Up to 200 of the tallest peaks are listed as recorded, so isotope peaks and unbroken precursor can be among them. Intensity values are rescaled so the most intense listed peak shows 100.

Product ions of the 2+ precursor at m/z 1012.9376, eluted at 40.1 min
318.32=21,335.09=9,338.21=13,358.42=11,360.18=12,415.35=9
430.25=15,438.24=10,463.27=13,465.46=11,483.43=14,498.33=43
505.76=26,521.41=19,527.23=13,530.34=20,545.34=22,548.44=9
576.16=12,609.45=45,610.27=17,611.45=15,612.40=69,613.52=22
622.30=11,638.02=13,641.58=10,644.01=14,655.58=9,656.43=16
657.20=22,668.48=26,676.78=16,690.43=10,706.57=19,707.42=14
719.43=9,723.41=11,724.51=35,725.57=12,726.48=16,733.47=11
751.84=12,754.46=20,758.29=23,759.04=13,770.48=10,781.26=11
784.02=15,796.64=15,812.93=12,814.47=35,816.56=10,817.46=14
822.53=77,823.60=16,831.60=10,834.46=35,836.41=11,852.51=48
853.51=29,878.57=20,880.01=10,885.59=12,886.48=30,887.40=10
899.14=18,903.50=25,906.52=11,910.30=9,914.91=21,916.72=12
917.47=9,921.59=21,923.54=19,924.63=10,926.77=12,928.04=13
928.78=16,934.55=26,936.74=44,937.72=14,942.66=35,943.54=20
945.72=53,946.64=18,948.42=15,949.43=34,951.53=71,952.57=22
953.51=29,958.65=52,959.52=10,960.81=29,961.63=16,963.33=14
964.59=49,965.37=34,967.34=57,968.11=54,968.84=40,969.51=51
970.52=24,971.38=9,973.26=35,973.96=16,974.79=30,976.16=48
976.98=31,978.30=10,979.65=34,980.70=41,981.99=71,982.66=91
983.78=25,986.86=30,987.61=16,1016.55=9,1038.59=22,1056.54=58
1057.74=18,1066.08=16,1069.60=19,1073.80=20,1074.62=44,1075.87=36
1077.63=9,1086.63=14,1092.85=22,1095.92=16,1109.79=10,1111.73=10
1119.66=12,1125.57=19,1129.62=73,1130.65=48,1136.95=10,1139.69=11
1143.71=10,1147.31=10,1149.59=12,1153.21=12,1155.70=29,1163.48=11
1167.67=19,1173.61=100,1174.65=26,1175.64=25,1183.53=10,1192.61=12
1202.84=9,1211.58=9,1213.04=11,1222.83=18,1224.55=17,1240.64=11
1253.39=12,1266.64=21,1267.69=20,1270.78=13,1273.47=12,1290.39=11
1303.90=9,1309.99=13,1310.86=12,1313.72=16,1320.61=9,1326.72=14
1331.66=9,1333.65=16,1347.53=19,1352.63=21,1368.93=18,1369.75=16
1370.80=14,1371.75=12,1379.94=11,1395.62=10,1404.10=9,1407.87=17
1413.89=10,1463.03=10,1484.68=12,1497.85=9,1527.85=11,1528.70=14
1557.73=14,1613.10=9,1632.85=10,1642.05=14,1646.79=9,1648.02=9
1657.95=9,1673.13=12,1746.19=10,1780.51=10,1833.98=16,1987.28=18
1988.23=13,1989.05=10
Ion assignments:
1173.61	y9
951.53	b8
612.40	b5
969.51	y7-H2O
852.51	b7
1074.62	y8
498.33	y3
834.46	b7-H2O
886.48	y6
853.51	b7 M+1
934.55	b8-NH3
1174.65	y9 M+1
970.52	y7-H2O M+1
613.52	b5 M+1
1038.59	b9
952.57	b8 M+1
987.61	y7
1326.72	y10
483.43	b4
465.46	b4-H2O
1527.85	b13
1139.69	b10
1395.62	y11-H2O
887.40	y6 M+1
ID: IQKLESDVSTQMEYC[Carbamidomethyl]R plus a calcium ion in place of two protons (+37.947 Da), site not determined
How sure: 0.40
Other possibilities: other (prob. 0.60)
Measured neutral mass: 2023.861 Da

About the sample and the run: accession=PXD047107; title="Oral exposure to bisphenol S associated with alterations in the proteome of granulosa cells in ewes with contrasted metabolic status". The sample originates from Ovis aries. Conditions of this sample: strain: Ile-de-France; material: granulosa cells from preovulatory follicles; fraction: gel band 2. The protein sample was treated with trypsin for digestion. The spectra were recorded on LTQ Orbitrap Velos. The fragment scans are low resolution (about ±0.5 m/z).